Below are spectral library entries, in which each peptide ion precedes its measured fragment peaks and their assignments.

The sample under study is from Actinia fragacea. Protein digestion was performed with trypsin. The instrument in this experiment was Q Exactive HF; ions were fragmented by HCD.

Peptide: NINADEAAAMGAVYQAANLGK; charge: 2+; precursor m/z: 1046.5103
129.103 / 18% (y1-H2O)
143.082 / 13%
147.113 / 12% (y1)
181.097 / 27%
183.113 / 12%
186.088 / 23% (int(NA))
199.108 / 18%
200.140 / 84% (a2)
204.134 / 31% (y2)
210.155 / 30%
228.135 / 76% (b2)
256.166 / 14%
280.165 / 26%
300.156 / 11%
301.115 / 16% (int(NAD))
317.219 / 21% (y3)
342.177 / 41% (b3)
355.198 / 13%
365.219 / 13%
413.214 / 26% (b4)
422.240 / 12%
430.157 / 18% (int(NADE))
431.262 / 40% (y4)
466.231 / 13%
479.261 / 15%
484.241 / 39%
501.192 / 11%
502.299 / 39% (y5)
528.241 / 20% (b5)
550.297 / 11%
562.333 / 15%
563.338 / 21%
572.229 / 13%
573.337 / 48% (y6)
626.243 / 11%
657.280 / 16% (b6)
659.311 / 11%
663.382 / 12%
701.392 / 23% (y7)
728.319 / 18% (b7)
782.329 / 15% (b8-NH3)
799.356 / 19% (b8)
853.368 / 18% (b9-NH3)
864.459 / 61% (y8)
870.393 / 22% (b9)
919.459 / 24%
963.526 / 47% (y9)
966.506 / 27%
1001.436 / 12% (b10)
1034.566 / 25% (y10)
1091.583 / 98% (y11)
1126.583 / 15%
1222.625 / 71% (y12)
1293.661 / 75% (y13)
1354.684 / 100%
1364.699 / 59% (y14)
1435.729 / 31% (y15)
1483.732 / 12%
1540.739 / 54%
1564.766 / 16% (y16)
1639.807 / 15%
1679.785 / 14%
1680.795 / 23%
1837.913 / 13%
P(correct): 99%

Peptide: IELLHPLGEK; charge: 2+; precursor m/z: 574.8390
101.072 / 10%
102.056 / 12% (immonium E)
104.053 / 25%
110.072 / 39% (immonium H)
120.081 / 33%
129.103 / 63% (y1-H2O)
130.087 / 28% (y1-NH3)
133.043 / 27%
136.076 / 20%
143.118 / 45% (int(LG-CO))
147.077 / 33%
147.113 / 47% (y1)
157.134 / 9%
171.113 / 21% (int(LG))
175.119 / 14%
185.129 / 33%
185.165 / 9%
189.087 / 14%
199.181 / 11%
200.140 / 26%
201.124 / 14%
215.140 / 57% (a2)
217.083 / 11%
228.135 / 39%
242.150 / 14%
243.135 / 89% (b2)
248.161 / 13%
260.161 / 38%
260.197 / 8%
271.148 / 21%
276.065 / 9%
316.170 / 60%
333.178 / 14% (y3)
340.690 / 14% (y6++)
356.218 / 31% (b3)
358.210 / 14%
359.103 / 10%
362.204 / 15%
364.235 / 13% (int(LLH))
377.113 / 9%
397.208 / 8% (int(PLGE))
432.245 / 14%
446.262 / 11% (y4)
453.774 / 11% (y8++)
461.270 / 8%
497.278 / 9%
509.290 / 11% (y9-H2O++)
518.296 / 10% (y9++)
543.314 / 100% (y5)
606.363 / 8% (b5)
659.353 / 22%
662.360 / 24% (y6-H2O)
678.321 / 8%
680.373 / 35% (y6)
697.863 / 16%
747.384 / 12%
793.456 / 24% (y7)
799.469 / 14%
818.441 / 10%
856.491 / 21%
906.540 / 37% (y8)
978.476 / 16%
993.548 / 9%
1035.591 / 15% (y9)
P(correct): 99%

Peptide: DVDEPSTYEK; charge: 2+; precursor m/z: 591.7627
101.072 / 6%
102.056 / 7% (immonium E)
110.072 / 10%
120.081 / 7%
127.087 / 9%
129.103 / 73% (y1-H2O)
130.087 / 17% (y1-NH3)
133.043 / 11%
136.076 / 14% (immonium Y)
147.113 / 54% (y1)
159.092 / 7%
173.129 / 6%
175.119 / 13%
185.092 / 13%
186.124 / 7%
187.108 / 100% (a2)
187.145 / 6%
197.129 / 6%
201.124 / 9%
203.103 / 7%
204.135 / 17%
215.103 / 23% (b2)
215.139 / 27%
217.082 / 7%
225.098 / 25%
225.123 / 8%
230.150 / 17%
237.124 / 6%
243.134 / 28%
245.077 / 11%
248.161 / 85%
258.145 / 7% (y2-H2O)
265.119 / 7%
291.166 / 17%
301.130 / 6%
308.160 / 7%
326.171 / 27%
330.130 / 13% (b3)
331.198 / 12%
332.127 / 6%
338.183 / 9%
344.182 / 14%
349.208 / 84%
391.197 / 13%
409.208 / 17%
427.219 / 22%
439.219 / 10% (y3)
462.293 / 17%
477.246 / 8%
527.292 / 6%
540.267 / 6% (y4)
548.281 / 21%
555.314 / 19%
573.324 / 99%
578.248 / 6% (int(PSTYE))
724.351 / 46% (y6)
752.213 / 6%
781.384 / 10%
835.381 / 7% (y7-H2O)
845.485 / 18%
853.391 / 6% (y7)
910.424 / 6%
958.566 / 15%
968.420 / 29% (y8)
P(correct): 99%

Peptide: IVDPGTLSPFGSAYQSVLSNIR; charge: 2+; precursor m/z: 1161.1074
128.671 / 3%
170.973 / 5%
171.084 / 4%
175.119 / 4% (y1)
229.118 / 4%
238.118 / 8% (int(PGT-H2O))
256.128 / 11% (int(PGT))
303.786 / 11%
304.266 / 4%
304.479 / 4%
328.185 / 5% (b3)
351.201 / 4%
369.212 / 8% (int(PGTL))
402.242 / 4% (y3)
415.298 / 3%
442.263 / 4%
452.248 / 15%
470.259 / 9%
489.275 / 6% (y4)
567.275 / 6%
585.286 / 7%
602.357 / 9% (y5)
664.365 / 5%
682.373 / 9%
704.328 / 4%
720.351 / 7%
721.354 / 12%
765.413 / 4% (b8-H2O)
769.894 / 8% (y14++)
783.418 / 12% (b8)
788.456 / 5% (y7)
953.944 / 4%
996.020 / 7%
1004.522 / 11%
1005.024 / 20%
1028.760 / 4%
1079.577 / 8% (y9)
1237.648 / 5% (y11)
1294.664 / 8% (y12)
1441.728 / 4% (y13)
1538.791 / 100% (y14)
1622.783 / 4%
1639.833 / 25%
1752.925 / 8%
1753.481 / 4%
P(correct): 98%

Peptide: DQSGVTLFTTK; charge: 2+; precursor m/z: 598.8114
102.055 / 16%
104.053 / 9%
110.071 / 20%
115.050 / 7%
120.081 / 39% (immonium F)
129.066 / 13%
129.102 / 27% (y1-H2O)
130.086 / 7% (y1-NH3)
133.060 / 100%
136.075 / 14%
147.112 / 15% (y1)
156.076 / 22%
172.071 / 6%
175.118 / 11%
181.060 / 7%
199.071 / 9%
200.139 / 7%
201.122 / 10% (int(VT))
202.081 / 10%
209.055 / 14%
210.039 / 6%
210.070 / 7%
215.138 / 16% (int(TL))
216.097 / 15% (a2)
226.081 / 22% (b2-H2O)
226.118 / 6%
227.065 / 45% (b2-NH3)
229.118 / 6%
241.093 / 5%
243.133 / 12%
244.092 / 87% (b2)
248.159 / 17% (y2)
285.118 / 10%
296.087 / 13%
313.114 / 6% (b3-H2O)
327.166 / 10%
331.124 / 9% (b3)
345.175 / 6% (int(SGVT))
349.207 / 35% (y3)
353.108 / 11%
357.178 / 7%
370.134 / 8% (b4-H2O)
374.213 / 10%
416.156 / 8%
440.251 / 11%
487.297 / 12%
496.274 / 36% (y4)
501.245 / 15%
581.290 / 7%
587.316 / 6%
601.398 / 7%
609.359 / 23% (y5)
650.360 / 48%
710.405 / 64% (y6)
730.444 / 14%
763.444 / 26%
809.475 / 12% (y7)
866.495 / 45% (y8)
893.501 / 8%
910.507 / 8%
935.517 / 15% (y9-H2O)
953.526 / 85% (y9)
994.547 / 7%
1064.557 / 6% (y10-NH3)
P(correct): 99%